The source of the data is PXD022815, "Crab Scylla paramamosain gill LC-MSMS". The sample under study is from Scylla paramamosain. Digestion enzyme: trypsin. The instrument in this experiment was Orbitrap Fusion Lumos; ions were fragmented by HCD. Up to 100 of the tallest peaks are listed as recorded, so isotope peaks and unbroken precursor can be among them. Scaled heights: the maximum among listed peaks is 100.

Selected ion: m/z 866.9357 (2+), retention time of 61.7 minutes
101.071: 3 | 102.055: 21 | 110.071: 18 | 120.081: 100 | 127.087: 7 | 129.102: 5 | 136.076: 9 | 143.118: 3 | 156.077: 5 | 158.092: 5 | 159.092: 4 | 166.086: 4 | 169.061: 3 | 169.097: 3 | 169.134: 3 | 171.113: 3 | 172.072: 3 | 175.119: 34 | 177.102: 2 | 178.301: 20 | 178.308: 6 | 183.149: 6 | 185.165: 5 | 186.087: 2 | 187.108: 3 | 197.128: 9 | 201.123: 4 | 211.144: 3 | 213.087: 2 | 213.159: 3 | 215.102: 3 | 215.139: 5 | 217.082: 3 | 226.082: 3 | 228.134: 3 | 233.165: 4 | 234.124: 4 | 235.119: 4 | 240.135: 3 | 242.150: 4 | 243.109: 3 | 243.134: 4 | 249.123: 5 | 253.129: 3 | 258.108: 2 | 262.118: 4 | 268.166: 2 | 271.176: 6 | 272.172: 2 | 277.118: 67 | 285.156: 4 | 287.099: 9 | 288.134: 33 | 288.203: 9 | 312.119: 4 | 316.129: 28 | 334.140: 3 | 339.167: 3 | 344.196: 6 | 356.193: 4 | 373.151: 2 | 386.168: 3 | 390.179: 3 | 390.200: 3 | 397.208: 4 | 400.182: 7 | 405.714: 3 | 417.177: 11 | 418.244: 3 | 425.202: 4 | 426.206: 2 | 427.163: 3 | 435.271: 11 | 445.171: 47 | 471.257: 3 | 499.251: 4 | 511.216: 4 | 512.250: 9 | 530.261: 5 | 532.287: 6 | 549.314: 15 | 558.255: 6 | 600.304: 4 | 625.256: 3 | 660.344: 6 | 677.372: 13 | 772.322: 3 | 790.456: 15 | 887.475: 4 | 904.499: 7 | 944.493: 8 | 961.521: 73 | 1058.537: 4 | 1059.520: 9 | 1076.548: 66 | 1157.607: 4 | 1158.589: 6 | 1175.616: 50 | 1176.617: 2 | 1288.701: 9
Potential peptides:
* [-17.0265]-QGFEIVDGNLQNFIR, 99%
PTMs: cyclisation to pyroglutamate on the N-terminus
Explained intensity: 79%
Protein match: Basement membrane-specific heparan sulfate proteoglycan core protein (O3P69_003490, A0AAW0UMJ9)
Residues: 424-438
Protein's organism: Scylla paramamosain
Precursor neutral mass: 1731.857 Da
Annotated peaks: 101.071 (Q immonium), 102.055 (E immonium), 120.081 (F immonium), 158.092 (y1-NH3), 169.061 (b2), 172.072 (int. GN), 175.119 (y1), 185.165 (int. IV-CO), 187.108 (int. VD-CO), 213.159 (int. IV), 215.102 (int. VD), 215.139 (int. EI-CO), 228.134 (int. NL), 234.124 (int. NF-CO), 242.150 (int. LQ), 243.109 (int. QN), 243.134 (int. EI), 249.123 (int. FE-CO), 262.118 (int. NF), 271.176 (y2-NH3), 277.118 (int. FE), 285.156 (int. GNL), 287.099 (int. DGN), 288.134 (a3), 288.203 (y2), 316.129 (b3), 334.140 (int. GFE), 356.193 (int. NLQ), 386.168 (int. VDGN), 390.179 (int. QNF), 390.200 (int. FEI), 400.182 (int. DGNL), 417.177 (a4), 418.244 (y3-NH3), 427.163 (b4-H2O), 435.271 (y3), 445.171 (b4), 530.261 (y9-NH3^2+), 532.287 (y4-NH3), 549.314 (y4), 558.255 (b5), 660.344 (y5-NH3), 677.372 (y5), 790.456 (y6), 887.475 (y7-NH3), 904.499 (y7), 944.493 (y8-NH3), 961.521 (y8), 1058.537 (y9-H2O), 1059.520 (y9-NH3), 1076.548 (y9), 1157.607 (y10-H2O), 1158.589 (y10-NH3), 1175.616 (y10), 1176.617 (y10 13C), 1288.701 (y11)